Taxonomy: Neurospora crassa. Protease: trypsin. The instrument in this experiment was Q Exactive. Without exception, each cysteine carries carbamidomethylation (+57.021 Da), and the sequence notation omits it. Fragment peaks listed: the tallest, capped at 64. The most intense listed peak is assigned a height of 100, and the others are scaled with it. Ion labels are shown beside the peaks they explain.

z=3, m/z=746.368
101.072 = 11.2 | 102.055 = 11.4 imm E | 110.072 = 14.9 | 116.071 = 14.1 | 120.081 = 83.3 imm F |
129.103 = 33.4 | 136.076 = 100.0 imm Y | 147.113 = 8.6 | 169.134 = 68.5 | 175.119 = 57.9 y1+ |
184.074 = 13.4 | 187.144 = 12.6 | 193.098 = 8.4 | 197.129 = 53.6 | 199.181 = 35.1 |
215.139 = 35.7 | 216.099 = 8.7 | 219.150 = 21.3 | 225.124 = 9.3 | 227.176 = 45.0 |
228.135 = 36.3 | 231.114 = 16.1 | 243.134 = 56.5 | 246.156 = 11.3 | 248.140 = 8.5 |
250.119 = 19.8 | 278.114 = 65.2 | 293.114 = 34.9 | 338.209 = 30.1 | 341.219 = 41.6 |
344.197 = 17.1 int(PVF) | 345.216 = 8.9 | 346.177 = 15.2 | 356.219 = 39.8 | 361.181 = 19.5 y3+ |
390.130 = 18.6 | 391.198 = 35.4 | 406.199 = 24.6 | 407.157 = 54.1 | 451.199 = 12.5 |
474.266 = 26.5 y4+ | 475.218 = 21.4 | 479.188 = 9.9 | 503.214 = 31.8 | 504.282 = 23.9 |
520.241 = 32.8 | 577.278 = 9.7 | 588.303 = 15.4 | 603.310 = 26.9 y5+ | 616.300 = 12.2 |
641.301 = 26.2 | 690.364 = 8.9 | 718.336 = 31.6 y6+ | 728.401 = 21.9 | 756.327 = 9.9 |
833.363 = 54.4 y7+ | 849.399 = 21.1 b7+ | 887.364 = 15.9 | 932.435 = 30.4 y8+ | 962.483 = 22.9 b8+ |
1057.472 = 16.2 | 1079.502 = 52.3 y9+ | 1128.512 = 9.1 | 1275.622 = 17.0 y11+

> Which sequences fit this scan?
1) LKEEYDAIPVFVDDELADR 0.98

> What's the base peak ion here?
m/z: 136.076 | Ion: imm Y | Description: the immonium ion of tyrosine

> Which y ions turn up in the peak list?
y1, y3, y4, y5, y6, y7, y8, y9 and y11.

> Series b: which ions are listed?
b7 and b8.

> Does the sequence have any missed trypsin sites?
Yes, 1: after K2.